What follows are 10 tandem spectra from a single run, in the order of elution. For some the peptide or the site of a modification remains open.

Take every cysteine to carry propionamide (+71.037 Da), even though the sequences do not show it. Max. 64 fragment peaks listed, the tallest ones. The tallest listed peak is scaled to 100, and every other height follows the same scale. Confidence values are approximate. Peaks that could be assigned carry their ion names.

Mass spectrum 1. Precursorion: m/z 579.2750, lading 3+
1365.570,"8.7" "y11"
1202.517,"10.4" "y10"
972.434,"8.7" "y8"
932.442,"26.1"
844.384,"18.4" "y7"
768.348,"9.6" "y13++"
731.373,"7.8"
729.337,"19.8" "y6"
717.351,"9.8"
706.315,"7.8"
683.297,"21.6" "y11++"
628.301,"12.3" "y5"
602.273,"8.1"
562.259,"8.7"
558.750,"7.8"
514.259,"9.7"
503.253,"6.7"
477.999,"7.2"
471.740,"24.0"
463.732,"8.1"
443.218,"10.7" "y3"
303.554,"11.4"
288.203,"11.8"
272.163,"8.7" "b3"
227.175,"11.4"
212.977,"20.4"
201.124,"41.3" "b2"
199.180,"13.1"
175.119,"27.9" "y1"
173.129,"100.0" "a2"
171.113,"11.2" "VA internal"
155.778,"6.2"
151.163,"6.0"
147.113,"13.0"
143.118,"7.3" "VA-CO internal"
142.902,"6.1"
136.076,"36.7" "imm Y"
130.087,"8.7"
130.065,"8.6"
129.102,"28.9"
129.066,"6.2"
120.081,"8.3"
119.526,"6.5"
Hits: {"TVAVYSE(+14.02)QDTGQMHR": "high, 85%", "other": "very low, 15%"}
Modified residues: methylation on E7; Formula: C72H114N22O26S; Theoretical neutral mass: 1734.7995 Da; Order not shown by the fragments: T1-V2, S6-E7, G11-Q12, M13-H14

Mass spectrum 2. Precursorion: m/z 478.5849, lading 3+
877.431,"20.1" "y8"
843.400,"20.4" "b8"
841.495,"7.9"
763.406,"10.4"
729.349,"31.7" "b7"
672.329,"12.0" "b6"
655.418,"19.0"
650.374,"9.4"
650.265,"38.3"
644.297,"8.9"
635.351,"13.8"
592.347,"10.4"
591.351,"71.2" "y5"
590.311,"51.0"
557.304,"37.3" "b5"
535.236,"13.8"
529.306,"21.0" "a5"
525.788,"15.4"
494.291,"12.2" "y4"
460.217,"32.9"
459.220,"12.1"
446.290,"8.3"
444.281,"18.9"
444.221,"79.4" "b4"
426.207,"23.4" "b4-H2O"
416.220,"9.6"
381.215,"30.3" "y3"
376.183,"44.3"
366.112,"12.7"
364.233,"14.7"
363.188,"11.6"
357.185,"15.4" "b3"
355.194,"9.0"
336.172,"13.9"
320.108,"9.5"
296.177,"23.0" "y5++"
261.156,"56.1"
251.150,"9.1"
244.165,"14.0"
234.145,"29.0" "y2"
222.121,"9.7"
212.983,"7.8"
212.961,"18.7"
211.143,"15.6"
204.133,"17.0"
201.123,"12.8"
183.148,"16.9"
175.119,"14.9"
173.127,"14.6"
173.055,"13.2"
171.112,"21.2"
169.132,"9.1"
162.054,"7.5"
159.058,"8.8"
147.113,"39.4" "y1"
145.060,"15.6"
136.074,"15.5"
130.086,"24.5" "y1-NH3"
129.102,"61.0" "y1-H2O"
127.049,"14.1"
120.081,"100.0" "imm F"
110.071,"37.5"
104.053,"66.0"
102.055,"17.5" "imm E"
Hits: {"RAESLN(+0.98)GNPLFSK": "very high, 98%"}
Modified residues: deamidation on N6; Formula: C62H100N18O21; Theoretical neutral mass: 1432.7310 Da; Protein: Ferrochelatase, mitochondrial (FECH, P22600); Order not shown by the fragments: R1-E3

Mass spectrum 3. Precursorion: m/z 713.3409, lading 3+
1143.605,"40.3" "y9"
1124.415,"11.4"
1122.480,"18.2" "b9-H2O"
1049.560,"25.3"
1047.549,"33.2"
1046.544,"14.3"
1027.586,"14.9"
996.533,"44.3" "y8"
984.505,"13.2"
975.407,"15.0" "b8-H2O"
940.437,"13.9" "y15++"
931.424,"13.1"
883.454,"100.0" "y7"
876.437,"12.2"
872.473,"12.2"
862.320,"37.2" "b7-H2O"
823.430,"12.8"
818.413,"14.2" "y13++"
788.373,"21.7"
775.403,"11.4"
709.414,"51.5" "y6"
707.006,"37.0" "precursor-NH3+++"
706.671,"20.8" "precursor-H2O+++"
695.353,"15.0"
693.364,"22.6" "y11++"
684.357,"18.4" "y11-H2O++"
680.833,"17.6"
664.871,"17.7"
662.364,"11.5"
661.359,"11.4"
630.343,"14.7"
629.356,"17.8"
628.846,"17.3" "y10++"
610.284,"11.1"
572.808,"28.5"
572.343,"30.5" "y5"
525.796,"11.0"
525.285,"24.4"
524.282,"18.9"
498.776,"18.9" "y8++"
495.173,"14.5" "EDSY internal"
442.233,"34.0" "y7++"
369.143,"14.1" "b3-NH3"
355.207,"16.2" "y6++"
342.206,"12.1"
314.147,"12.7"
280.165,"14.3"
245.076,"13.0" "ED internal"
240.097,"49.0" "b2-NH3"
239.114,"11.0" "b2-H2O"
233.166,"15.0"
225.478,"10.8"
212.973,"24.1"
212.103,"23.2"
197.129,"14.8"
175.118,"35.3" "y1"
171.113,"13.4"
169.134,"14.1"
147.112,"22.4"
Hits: {"QQEDSYEIFICHANVIR picked at isotope +2": "high, 95%"}
Modified residues: only the fixed ones; Formula: C93H142N26O30S; Theoretical neutral mass: 2135.0106 Da; Protein: Serine/threonine-protein phosphatase PGAM5, mitochondrial (PGAM5, E1BIE7); Order not shown by the fragments: E3-D4, S5-Y6, A13-I16

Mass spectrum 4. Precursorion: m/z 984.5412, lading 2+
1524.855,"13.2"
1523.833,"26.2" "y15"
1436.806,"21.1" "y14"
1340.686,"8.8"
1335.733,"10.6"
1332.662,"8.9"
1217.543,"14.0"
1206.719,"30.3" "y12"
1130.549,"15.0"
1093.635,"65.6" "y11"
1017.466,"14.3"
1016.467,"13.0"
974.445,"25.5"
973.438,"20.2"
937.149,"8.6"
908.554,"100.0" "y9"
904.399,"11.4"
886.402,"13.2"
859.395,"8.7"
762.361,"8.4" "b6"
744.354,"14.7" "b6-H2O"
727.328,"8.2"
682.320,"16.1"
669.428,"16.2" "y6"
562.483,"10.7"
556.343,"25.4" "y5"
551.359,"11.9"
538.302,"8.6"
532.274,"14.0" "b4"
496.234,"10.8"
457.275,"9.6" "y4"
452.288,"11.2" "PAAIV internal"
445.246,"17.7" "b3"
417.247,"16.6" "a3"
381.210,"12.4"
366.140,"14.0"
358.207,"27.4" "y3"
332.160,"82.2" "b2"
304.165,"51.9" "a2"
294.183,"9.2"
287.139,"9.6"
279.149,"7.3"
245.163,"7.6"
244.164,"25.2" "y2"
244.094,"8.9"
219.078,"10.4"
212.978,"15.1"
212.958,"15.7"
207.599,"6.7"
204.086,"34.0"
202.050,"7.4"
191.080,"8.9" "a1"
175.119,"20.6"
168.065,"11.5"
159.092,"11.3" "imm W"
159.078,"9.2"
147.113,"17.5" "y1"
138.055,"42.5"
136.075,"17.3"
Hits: {"W(+31.99)LISTELGQPAAIVVNPK": "high, 90%"}
Modified residues: dioxidation on W1; Formula: C90H146N22O27; Theoretical neutral mass: 1967.0728 Da; Protein: Low-density lipoprotein receptor-related protein 2 (LRP2, F1N6H1); Order not shown by the fragments: W1-L2, T5-E6, G8-Q9, P10-A12

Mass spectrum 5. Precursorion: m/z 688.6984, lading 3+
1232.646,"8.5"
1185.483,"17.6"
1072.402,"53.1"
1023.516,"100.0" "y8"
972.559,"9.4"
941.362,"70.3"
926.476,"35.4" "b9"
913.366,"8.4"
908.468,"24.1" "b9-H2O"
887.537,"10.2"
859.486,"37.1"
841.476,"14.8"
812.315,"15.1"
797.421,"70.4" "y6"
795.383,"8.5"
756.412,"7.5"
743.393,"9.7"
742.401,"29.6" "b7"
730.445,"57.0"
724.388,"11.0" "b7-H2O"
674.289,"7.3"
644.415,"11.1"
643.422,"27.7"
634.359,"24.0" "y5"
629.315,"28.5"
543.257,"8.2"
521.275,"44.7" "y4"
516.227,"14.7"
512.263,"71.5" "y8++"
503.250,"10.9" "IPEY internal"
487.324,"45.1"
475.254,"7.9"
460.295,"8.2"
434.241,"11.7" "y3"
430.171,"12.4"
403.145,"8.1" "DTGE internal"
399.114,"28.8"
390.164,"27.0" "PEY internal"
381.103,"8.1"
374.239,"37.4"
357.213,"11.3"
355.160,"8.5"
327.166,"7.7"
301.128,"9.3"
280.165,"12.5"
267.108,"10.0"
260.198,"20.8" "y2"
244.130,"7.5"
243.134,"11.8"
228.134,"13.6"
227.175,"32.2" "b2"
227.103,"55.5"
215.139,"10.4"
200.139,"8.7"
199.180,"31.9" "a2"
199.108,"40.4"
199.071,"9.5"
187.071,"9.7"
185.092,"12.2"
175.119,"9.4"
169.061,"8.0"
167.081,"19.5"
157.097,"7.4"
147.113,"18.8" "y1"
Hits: {"ILIDTGEPSIPEYISCLK picked at isotope +2": "very high, 99%"}
Modified residues: only the fixed ones; Formula: C93H152N20O30S; Theoretical neutral mass: 2061.0704 Da; Protein: Endoribonuclease LACTB2 (LACTB2, Q1LZ83); Order not shown by the fragments: I3-E7, P8-S9, P11-E12

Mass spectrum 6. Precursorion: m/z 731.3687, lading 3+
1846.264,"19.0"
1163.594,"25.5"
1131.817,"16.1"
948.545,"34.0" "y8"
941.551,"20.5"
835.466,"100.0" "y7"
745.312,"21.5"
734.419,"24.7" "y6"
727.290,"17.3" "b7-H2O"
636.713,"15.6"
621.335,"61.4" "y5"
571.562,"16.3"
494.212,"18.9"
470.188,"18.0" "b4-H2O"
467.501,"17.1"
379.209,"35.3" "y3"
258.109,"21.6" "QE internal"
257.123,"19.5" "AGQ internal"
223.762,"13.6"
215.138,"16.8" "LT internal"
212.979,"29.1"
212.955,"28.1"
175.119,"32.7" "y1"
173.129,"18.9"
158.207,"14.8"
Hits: {"ETQEEAGIEAGQLTIIEGFR picked at isotope +1": "high, 90%"}
Modified residues: none; Formula: C94H151N25O35; Theoretical neutral mass: 2190.0804 Da; Protein: Bis(5'-nucleosyl)-tetraphosphatase [asymmetrical] (NUDT2, Q29RJ1); Order not shown by the fragments: E1-Q12, I16-E17, G18-F19

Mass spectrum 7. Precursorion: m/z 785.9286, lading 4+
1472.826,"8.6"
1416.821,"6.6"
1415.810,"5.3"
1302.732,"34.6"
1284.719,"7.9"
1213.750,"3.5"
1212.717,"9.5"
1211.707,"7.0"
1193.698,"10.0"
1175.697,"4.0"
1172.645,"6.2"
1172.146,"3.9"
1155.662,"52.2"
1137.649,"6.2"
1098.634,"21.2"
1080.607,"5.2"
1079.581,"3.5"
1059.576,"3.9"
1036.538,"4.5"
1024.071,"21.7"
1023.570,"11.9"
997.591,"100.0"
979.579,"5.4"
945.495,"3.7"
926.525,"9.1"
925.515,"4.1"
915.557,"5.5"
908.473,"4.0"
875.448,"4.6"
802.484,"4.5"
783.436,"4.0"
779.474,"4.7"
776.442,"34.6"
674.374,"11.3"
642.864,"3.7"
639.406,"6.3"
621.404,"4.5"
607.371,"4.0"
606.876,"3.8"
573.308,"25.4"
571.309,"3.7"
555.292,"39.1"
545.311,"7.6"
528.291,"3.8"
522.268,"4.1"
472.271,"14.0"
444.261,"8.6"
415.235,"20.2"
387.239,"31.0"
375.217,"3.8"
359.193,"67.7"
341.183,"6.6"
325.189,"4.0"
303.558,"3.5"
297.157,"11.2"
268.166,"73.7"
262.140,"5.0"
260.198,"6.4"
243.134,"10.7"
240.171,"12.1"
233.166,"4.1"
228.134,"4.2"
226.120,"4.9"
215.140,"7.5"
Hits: unknown

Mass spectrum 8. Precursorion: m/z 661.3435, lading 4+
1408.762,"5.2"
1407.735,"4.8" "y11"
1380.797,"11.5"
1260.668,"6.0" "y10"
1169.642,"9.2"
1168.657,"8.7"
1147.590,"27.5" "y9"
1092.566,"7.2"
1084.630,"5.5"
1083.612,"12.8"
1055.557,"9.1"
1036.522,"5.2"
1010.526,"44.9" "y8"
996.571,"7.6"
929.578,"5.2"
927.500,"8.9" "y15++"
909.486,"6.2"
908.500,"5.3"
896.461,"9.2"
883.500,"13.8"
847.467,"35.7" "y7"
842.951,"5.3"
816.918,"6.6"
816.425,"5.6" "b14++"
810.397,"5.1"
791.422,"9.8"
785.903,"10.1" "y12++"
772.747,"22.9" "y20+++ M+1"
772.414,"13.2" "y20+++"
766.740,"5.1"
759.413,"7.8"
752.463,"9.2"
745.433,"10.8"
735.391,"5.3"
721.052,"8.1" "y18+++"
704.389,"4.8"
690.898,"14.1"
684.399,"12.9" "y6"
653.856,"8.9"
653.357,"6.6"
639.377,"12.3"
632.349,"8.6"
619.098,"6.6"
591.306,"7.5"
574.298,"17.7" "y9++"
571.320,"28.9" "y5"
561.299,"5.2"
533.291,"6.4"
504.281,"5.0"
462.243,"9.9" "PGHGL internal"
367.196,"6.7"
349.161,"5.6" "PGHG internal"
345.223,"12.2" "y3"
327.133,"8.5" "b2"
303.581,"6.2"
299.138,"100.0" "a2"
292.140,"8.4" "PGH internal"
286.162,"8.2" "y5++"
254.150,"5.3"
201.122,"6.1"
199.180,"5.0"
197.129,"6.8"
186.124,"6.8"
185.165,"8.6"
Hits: {"YYPGHGLGLIYFIHYYLPEGLR picked at isotope +1": "very high, 99%"}
Modified residues: none; Formula: C131H181N29O30; Theoretical neutral mass: 2640.3529 Da; Protein: 11-beta-hydroxysteroid dehydrogenase type 2 (HSD11B2, O77667); Order not shown by the fragments: P3-G4, H5-L7, G8-I10, P18-E19, G20-R22

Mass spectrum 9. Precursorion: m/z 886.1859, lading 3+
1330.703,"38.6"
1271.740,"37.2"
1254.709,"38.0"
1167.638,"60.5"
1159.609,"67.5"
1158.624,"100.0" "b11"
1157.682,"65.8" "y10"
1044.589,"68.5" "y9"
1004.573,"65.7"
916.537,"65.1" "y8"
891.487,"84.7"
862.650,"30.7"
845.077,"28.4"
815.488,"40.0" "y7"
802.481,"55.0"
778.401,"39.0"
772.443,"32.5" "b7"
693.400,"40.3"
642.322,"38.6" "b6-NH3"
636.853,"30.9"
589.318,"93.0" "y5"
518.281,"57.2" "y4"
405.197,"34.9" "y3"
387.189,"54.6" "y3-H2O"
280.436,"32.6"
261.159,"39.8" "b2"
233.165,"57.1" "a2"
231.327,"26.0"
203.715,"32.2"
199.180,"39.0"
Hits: {"FLVGNQLSLADIILLQTILALEEK picked at isotope +2": "high, 90%"}
Modified residues: none; Formula: C123H208N28O36; Theoretical neutral mass: 2653.5306 Da; Protein: Glutathione S-transferase A4 (GSTA4, Q5E9G0); Order not shown by the fragments: F1-L2, V3-L7, S8-D11, E22-K24

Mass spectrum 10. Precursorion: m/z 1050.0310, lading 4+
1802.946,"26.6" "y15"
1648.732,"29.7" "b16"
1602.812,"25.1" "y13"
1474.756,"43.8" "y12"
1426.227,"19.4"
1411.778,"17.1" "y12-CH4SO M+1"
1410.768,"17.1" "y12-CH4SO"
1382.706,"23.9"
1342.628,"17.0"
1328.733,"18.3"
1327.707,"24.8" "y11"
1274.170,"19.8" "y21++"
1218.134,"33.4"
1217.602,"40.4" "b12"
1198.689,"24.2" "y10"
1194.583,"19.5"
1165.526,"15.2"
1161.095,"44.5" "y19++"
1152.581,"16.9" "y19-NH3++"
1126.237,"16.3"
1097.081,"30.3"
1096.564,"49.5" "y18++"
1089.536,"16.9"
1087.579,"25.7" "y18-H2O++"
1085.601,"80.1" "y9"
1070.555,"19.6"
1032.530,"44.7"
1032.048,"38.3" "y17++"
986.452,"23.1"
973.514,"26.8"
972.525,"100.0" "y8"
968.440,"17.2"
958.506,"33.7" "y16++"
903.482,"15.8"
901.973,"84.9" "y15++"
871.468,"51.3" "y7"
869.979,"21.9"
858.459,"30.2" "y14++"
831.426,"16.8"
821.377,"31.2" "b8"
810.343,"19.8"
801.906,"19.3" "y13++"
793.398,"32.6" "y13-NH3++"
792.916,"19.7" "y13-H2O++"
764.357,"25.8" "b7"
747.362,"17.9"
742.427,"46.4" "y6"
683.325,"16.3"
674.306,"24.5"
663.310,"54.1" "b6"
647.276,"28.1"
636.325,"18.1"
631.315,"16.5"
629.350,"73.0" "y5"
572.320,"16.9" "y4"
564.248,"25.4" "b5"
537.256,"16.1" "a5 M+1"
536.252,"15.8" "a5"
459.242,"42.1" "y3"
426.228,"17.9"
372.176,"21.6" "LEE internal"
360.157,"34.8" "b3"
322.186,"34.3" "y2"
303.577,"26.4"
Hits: {"VEMFGVTGPGLEQSSELLEEFLSLQM(+15.99)EILTELGLHFR picked at isotope +2": "very high, 98%"}
Modified residues: oxidation on M26; Formula: C188H296N44O60S2; Theoretical neutral mass: 4194.0905 Da; Protein: Serine--tRNA ligase, mitochondrial (SARS2, Q9N0F3); Order not shown by the fragments: V1-M3, F4-G5, P9-E12, Q13-E16, F36-R37

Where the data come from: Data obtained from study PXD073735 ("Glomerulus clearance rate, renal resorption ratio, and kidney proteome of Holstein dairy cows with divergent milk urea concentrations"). The sample was prepared from Bos taurus. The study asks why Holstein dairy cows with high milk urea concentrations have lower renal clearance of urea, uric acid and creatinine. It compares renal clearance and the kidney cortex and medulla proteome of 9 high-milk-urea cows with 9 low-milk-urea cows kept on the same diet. Sample details: strain: German Holstein; material: kidney cortex and medulla; medium: total mixed ration, 15% crude protein. The protein sample was treated with trypsin for digestion. The instrument used was Q Exactive HF.